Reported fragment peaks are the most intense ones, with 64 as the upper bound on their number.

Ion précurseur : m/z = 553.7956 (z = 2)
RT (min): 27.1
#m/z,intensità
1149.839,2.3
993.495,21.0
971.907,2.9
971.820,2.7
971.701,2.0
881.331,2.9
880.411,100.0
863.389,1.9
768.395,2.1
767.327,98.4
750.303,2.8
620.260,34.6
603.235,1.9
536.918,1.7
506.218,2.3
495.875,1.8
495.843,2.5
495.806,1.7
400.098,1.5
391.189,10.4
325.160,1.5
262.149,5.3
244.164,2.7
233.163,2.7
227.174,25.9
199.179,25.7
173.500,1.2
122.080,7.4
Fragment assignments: 262.149 -> y2 | 391.189 -> y3 | 506.218 -> y4 | 620.260 -> y5 | 767.327 -> y6 | 880.411 -> y7 | 993.495 -> y8 | 227.174 -> b2 | 603.235 -> y5-17 | 750.303 -> y6-17 | 863.389 -> y7-17 | 199.179 -> a2
Top candidate: ILIFNDESR - 0.99
Mods: none | Calculated mass: 1105.5768 Da | Precursor error: -0.1 ppm | Intensity explained: 89% | Backbone bonds with an ion: 7 of 8 | Source protein: Uncharacterized protein (SS50377_15783, V6LIE4) | Residues: 9-17 | Measured neutral mass: 1105.577 Da | Order not shown by the fragments: S8-R9

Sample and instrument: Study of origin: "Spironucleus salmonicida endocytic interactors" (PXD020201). Source organism: Spironucleus salmonicida. Sample conditions: extract: native anti-HA co-immunoprecipitation eluate. Proteins were proteolysed with trypsin. The instrument was Orbitrap Fusion Lumos.